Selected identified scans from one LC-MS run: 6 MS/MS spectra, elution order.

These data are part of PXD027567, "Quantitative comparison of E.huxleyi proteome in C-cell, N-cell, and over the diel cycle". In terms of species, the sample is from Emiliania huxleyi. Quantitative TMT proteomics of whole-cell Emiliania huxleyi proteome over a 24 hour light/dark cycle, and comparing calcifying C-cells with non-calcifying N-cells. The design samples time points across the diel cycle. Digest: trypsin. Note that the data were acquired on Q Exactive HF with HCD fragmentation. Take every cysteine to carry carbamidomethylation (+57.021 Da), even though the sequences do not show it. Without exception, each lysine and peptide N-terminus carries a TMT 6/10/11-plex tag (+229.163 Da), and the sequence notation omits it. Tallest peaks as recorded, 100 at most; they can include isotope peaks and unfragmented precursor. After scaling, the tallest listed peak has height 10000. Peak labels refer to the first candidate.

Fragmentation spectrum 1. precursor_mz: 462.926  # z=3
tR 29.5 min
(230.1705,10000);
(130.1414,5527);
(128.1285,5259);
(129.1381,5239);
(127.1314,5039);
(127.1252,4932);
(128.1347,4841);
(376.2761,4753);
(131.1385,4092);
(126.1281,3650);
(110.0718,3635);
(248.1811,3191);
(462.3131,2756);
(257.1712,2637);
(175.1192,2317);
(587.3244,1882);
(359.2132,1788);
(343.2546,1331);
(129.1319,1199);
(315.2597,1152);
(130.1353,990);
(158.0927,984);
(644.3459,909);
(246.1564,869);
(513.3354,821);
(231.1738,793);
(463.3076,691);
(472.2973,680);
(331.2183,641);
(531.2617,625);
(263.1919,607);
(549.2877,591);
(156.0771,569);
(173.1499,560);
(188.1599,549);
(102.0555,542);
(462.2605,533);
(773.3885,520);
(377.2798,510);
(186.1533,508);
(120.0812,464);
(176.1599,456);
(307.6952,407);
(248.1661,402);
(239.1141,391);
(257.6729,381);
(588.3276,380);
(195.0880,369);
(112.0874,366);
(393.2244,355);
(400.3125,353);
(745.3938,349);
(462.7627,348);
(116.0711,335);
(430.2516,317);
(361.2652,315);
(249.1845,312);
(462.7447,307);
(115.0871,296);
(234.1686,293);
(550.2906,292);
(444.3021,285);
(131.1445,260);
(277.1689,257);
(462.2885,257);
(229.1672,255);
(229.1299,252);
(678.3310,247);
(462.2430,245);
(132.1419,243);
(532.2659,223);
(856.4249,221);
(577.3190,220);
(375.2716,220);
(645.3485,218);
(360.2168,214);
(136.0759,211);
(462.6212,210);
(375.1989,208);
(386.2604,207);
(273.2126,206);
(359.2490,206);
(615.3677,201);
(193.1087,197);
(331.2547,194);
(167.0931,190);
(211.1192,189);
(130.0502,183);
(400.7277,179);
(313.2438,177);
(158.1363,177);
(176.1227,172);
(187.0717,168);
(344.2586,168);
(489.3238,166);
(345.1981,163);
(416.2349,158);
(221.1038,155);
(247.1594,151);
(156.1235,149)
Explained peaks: intact tag (230.1705); tag reporter (130.1414); tag reporter (128.1285); tag reporter (129.1381); tag reporter (127.1314); tag reporter (127.1252); tag reporter (128.1347); y1+ (376.2761); tag reporter (131.1385); tag reporter (126.1281); imm H (110.0718); y2++ (257.1712); b3+ (587.3244); b1+ (359.2132); tag reporter (129.1319); tag reporter (130.1353); b4+ (644.3459); y2+ (513.3354); intact tag M+1 (231.1738); b2+ (472.2973); a1+ (331.2183); imm E (102.0555); b5+ (773.3885); y1+ M+1 (377.2798); y3++ (307.6952); y2++ M+1 (257.6729); b3+ M+1 (588.3276); a5+ (745.3938); a2+ (444.3021); tag reporter (131.1445); tag reporter M+1 (132.1419); b6-H2O+ (856.4249); b4+ M+1 (645.3485); b1+ M+1 (360.2168); y1-NH3+ (359.2490); y5++ (400.7277)
Best match: ELDGETHK
Certainty: confident, 99%
PTMs: only the fixed ones; Chemical formula: C54[13C]8H101N13[15N]2O20; Theoretical neutral mass: 1385.7556 Da; Cleavages seen: 7 of 7; Taxon: Emiliania huxleyi

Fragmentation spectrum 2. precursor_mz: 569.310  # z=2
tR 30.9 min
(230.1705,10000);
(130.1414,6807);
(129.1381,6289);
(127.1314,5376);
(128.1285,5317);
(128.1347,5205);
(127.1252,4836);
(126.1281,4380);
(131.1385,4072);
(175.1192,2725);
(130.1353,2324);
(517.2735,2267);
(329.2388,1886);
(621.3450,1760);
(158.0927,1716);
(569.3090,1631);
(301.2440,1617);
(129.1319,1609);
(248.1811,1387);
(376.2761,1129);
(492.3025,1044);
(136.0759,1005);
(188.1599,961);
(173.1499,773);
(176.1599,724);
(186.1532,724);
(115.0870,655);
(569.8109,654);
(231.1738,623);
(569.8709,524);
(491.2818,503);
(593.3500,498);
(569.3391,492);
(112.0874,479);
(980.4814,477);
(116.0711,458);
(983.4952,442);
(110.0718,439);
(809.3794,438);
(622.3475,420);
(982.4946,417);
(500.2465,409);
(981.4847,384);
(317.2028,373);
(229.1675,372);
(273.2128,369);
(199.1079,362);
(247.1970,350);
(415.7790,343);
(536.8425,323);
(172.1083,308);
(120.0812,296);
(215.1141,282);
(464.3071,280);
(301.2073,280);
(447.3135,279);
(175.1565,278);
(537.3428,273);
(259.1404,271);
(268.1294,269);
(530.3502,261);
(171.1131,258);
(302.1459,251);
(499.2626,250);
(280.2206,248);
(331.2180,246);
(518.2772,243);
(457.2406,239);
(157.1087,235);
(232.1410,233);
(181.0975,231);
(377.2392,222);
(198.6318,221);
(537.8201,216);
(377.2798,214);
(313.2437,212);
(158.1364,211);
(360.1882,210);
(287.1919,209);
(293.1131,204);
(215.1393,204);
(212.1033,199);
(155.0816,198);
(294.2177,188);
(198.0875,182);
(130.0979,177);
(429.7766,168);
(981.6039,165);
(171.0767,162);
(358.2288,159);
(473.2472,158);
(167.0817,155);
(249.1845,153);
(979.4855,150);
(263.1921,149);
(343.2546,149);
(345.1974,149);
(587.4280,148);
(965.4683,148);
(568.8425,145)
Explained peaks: intact tag (230.1705); tag reporter (130.1414); tag reporter (129.1381); tag reporter (127.1314); tag reporter (128.1285); tag reporter (128.1347); tag reporter (127.1252); tag reporter (126.1281); tag reporter (131.1385); y1+ (175.1192); tag reporter (130.1353); y5+ (517.2735); b1+ (329.2388); b3+ (621.3450); y1-NH3+ (158.0927); precursor++ (569.3090); a1+ (301.2440); tag reporter (129.1319); b2+ (492.3025); imm Y (136.0759); precursor++ M+1 (569.8109); intact tag M+1 (231.1738); a3+ (593.3500); imm R-NH3 (112.0874); y7+ (809.3794); b3+ M+1 (622.3475); y5-NH3+ (500.2465); y2-NH3+ (215.1141); a2+ (464.3071); y5++ (259.1404); y3-NH3+ (302.1459); y5-H2O+ (499.2626); y5+ M+1 (518.2772); y1-H2O+ (157.1087); y2+ (232.1410)
Best match: VYEPTSGR
Certainty: confident, 99%
PTMs: only the fixed ones; Chemical formula: C47[13C]4H81N12[15N]O16; Theoretical neutral mass: 1136.6029 Da; Cleavages seen: 5 of 7; Taxon: Emiliania huxleyi

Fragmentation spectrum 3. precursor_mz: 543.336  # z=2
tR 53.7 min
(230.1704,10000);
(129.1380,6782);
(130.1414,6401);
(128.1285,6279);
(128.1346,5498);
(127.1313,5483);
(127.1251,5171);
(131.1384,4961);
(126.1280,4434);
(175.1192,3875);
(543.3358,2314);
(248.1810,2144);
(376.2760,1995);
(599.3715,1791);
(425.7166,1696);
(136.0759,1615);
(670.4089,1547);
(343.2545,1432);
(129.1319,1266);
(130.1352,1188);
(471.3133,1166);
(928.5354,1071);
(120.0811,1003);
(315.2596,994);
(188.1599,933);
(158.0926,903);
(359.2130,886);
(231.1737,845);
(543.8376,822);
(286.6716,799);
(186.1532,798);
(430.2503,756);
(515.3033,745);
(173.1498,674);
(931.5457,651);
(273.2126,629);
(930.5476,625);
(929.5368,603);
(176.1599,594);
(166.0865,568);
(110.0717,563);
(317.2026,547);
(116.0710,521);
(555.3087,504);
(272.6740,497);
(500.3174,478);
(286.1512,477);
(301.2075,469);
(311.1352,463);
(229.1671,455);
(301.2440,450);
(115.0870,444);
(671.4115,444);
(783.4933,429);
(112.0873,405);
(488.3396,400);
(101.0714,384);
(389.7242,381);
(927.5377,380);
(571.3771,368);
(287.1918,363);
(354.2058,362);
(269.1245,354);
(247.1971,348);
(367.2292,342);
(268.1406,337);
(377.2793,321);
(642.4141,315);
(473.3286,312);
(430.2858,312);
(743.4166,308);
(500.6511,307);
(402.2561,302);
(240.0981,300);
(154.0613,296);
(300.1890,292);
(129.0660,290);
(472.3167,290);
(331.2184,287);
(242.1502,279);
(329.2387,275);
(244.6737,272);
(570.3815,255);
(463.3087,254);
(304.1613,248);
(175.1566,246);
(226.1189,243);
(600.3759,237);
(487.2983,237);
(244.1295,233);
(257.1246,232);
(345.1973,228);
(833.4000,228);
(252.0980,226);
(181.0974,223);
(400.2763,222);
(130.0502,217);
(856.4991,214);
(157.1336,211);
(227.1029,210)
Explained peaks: intact tag (230.1704); tag reporter (129.1380); tag reporter (130.1414); tag reporter (128.1285); tag reporter (128.1346); tag reporter (127.1313); tag reporter (127.1251); tag reporter (131.1384); tag reporter (126.1280); y1+ (175.1192); precursor++ (543.3358); b3+ (599.3715); b4+ (670.4089); b1+ (343.2545); tag reporter (129.1319); tag reporter (130.1352); b2+ (471.3133); a1+ (315.2596); y1-NH3+ (158.0926); intact tag M+1 (231.1737); precursor++ M+1 (543.8376); y2-NH3+ (286.1512); b4+ M+1 (671.4115); b5+ (783.4933); imm R-NH3 (112.0873); imm Q (101.0714); a3+ (571.3771); a4+ (642.4141); y6+ (743.4166); b2+ M+1 (472.3167); b3+ M+1 (600.3759); y4+ (487.2983)
Best match: LQQALQR
Certainty: confident, 98%
PTMs: only the fixed ones; Chemical formula: C44[13C]4H85N14[15N]O13; Theoretical neutral mass: 1084.6556 Da; Cleavages seen: 6 of 6

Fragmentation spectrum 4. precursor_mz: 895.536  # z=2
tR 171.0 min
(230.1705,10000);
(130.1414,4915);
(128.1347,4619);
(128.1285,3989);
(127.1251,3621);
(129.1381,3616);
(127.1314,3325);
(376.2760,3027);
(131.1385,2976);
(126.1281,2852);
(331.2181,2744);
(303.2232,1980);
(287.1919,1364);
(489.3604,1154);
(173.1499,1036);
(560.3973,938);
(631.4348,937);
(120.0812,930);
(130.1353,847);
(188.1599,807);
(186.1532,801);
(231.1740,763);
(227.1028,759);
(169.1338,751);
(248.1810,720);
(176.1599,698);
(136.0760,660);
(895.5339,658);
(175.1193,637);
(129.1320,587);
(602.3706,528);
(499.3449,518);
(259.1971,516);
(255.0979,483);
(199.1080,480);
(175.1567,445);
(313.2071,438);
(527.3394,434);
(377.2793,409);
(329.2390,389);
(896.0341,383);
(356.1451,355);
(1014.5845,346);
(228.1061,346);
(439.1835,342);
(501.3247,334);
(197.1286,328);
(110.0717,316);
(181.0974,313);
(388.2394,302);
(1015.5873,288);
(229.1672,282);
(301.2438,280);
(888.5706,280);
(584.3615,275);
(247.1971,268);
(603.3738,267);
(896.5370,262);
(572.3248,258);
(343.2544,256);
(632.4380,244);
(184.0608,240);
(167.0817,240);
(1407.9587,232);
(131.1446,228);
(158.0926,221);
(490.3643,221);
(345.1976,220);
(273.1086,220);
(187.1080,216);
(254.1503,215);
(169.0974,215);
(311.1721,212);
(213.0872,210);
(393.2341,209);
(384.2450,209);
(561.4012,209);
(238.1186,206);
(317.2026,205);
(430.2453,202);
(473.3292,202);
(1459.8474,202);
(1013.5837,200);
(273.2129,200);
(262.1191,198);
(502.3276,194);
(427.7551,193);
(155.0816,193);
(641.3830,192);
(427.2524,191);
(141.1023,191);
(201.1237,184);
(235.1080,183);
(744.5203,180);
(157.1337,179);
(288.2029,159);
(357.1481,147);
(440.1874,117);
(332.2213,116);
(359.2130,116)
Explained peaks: intact tag (230.1705); tag reporter (130.1414); tag reporter (128.1347); tag reporter (128.1285); tag reporter (127.1251); tag reporter (129.1381); tag reporter (127.1314); y1+ (376.2760); tag reporter (131.1385); tag reporter (126.1281); b1+ (331.2181); a1+ (303.2232); y2+ (489.3604); y3+ (560.3973); y4+ (631.4348); imm F (120.0812); tag reporter (130.1353); intact tag M+1 (231.1740); precursor++ (895.5339); tag reporter (129.1320); a3+ (499.3449); b3+ (527.3394); y1+ M+1 (377.2793); precursor++ M+1 (896.0341); y7+ (888.5706); b4+ (584.3615); precursor++ M+2 (896.5370); y4+ M+1 (632.4380); tag reporter (131.1446); y2+ M+1 (490.3643); internal-PVG (254.1503); internal-PVGG (311.1721); y3+ M+1 (561.4012); y13+ (1459.8474); internal-GGF (262.1191); b5+ (641.3830); y5+ (744.5203); b1+ M+1 (332.2213)
Best match: TPVGGFNGSLAALK
Certainty: confident, 99%
PTMs: only the fixed ones; Chemical formula: C76[13C]8H138N18[15N]2O22; Theoretical neutral mass: 1789.0504 Da; Cleavages seen: 10 of 13

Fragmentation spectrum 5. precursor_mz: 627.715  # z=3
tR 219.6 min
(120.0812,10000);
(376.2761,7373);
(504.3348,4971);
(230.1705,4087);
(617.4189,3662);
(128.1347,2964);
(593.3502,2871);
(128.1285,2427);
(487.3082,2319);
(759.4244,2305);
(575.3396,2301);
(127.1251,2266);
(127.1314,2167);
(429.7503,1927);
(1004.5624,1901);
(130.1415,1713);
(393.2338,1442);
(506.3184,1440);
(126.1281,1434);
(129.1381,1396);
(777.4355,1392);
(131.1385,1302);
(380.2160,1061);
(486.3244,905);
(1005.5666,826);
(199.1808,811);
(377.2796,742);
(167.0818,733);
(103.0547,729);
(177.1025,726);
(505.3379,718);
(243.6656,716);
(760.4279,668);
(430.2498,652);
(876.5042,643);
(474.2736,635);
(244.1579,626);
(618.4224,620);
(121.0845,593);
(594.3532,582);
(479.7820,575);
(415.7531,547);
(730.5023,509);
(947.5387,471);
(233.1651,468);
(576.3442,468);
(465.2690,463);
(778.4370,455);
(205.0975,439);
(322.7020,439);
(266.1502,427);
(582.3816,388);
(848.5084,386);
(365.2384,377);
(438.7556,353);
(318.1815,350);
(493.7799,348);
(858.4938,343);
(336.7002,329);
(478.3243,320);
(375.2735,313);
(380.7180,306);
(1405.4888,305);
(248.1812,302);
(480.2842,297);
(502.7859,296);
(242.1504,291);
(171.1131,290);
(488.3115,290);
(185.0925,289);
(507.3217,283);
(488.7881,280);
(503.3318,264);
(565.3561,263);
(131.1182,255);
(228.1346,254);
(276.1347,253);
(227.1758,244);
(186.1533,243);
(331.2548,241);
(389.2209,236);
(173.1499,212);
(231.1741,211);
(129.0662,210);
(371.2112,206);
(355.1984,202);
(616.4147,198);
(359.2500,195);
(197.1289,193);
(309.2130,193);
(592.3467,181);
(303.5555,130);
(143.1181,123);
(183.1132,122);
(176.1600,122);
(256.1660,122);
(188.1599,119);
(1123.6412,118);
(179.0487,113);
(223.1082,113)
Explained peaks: imm F (120.0812); y1+ (376.2761); y2+ (504.3348); intact tag (230.1705); y3+ (617.4189); tag reporter (128.1347); b3+ (593.3502); tag reporter (128.1285); y2-NH3+ (487.3082); b5-H2O+ (759.4244); b3-H2O+ (575.3396); tag reporter (127.1251); tag reporter (127.1314); b8+ (1004.5624); tag reporter (130.1415); b1+ (393.2338); b2+ (506.3184); tag reporter (126.1281); tag reporter (129.1381); b5+ (777.4355); tag reporter (131.1385); y2-H2O+ (486.3244); b8+ M+1 (1005.5666); internal-LL-CO (199.1808); y1+ M+1 (377.2796); internal-SP-H2O (167.0818); internal-GF-CO (177.1025); y2+ M+1 (505.3379); b5-H2O+ M+1 (760.4279); b6+ (876.5042); y2-NH3++ (244.1579); y3+ M+1 (618.4224); imm F M+1 (121.0845); b3+ M+1 (594.3532); y4+ (730.5023); b7+ (947.5387); b3-H2O+ M+1 (576.3442); b5+ M+1 (778.4370); internal-GF (205.0975); a6+ (848.5084); a1+ (365.2384); internal-GFL (318.1815); b6-H2O+ (858.4938); a2+ (478.3243); internal-LQ (242.1504); internal-VA (171.1131); y2-NH3+ M+1 (488.3115); internal-SP (185.0925); b2+ M+1 (507.3217); a3+ (565.3561); internal-VAG (228.1346); internal-AGF (276.1347); internal-LL (227.1758); internal-AGFL (389.2209); intact tag M+1 (231.1741); internal-AG (129.0662); internal-PSVA (355.1984); y1-NH3+ (359.2500); y3++ (309.2130); internal-VA-CO (143.1181)
Best match: YLSPSVAGFLLQK
Certainty: confident, 99%
PTMs: only the fixed ones; Chemical formula: C84[13C]8H147N17[15N]2O22; Theoretical neutral mass: 1880.1177 Da; Cleavages seen: 11 of 12; Taxon: Emiliania huxleyi

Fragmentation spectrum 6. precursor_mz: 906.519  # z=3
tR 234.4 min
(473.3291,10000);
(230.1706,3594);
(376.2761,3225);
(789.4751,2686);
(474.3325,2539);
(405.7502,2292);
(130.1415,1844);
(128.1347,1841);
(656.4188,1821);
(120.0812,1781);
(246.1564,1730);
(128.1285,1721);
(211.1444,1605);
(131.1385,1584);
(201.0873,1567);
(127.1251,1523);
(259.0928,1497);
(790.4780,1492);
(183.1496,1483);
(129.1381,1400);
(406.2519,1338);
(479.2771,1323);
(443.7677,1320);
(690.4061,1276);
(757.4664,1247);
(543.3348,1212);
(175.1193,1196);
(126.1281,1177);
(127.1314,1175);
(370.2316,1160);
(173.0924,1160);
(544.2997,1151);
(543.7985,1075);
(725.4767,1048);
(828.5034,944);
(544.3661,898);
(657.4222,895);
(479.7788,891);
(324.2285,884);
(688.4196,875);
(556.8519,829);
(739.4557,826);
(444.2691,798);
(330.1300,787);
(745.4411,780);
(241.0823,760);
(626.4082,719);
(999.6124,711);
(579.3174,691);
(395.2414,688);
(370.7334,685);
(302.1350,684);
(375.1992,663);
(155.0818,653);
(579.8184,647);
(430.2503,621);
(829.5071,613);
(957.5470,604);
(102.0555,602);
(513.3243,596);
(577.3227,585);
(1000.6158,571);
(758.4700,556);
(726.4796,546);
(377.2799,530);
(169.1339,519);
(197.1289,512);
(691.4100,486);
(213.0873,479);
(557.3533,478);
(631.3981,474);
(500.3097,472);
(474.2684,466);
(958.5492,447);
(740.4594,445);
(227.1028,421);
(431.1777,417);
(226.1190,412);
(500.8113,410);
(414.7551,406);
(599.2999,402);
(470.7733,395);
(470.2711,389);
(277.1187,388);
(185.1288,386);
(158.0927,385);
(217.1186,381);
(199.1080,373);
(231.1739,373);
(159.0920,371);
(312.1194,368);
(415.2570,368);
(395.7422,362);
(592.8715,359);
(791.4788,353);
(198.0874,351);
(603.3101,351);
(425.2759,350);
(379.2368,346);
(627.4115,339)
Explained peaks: y2+ (473.3291); intact tag (230.1706); y1+ (376.2761); b5+ (789.4751); y2+ M+1 (474.3325); tag reporter (130.1415); tag reporter (128.1347); imm F (120.0812); tag reporter (128.1285); tag reporter (131.1385); tag reporter (127.1251); b5+ M+1 (790.4780); tag reporter (129.1381); b4+ (690.4061); tag reporter (126.1281); tag reporter (127.1314); b5-CH4SO+ (725.4767); y3+ (544.3661); internal-PLL (324.2285); y5+ (688.4196); y6+ (745.4411); b4-CH4SO+ (626.4082); b7+ (999.6124); imm E (102.0555); b3-CH4SO+ (513.3243); b3+ (577.3227); b7+ M+1 (1000.6158); b5-CH4SO+ M+1 (726.4796); y1+ M+1 (377.2799); b4+ M+1 (691.4100); y4+ (631.3981); intact tag M+1 (231.1739); b5+ M+2 (791.4788); b4-CH4SO+ M+1 (627.4115)
Best match: M[+15.9949]LSIVPLLAGGGLFETGAGGSAPK
Certainty: confident, 99%
PTMs: oxidation on M1; Chemical formula: C117[13C]8H207N27[15N]2O35S; Theoretical neutral mass: 2716.5239 Da; Cleavages seen: 10 of 23; Taxon: Emiliania huxleyi